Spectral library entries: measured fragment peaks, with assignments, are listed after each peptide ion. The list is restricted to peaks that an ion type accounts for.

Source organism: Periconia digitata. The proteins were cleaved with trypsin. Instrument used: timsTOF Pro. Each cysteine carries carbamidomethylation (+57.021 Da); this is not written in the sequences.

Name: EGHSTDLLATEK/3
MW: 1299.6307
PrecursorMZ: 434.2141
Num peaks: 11
306.114 3 b3-H2O
314.118 9 b6(2+)
324.131 7 b3
377.200 23 y3
430.229 2 y4-H2O
448.236 45 y4
512.203 10 b5
561.320 54 y5
609.218 33 b6-H2O
627.232 100 b6
740.315 73 b7
P(correct): 0.99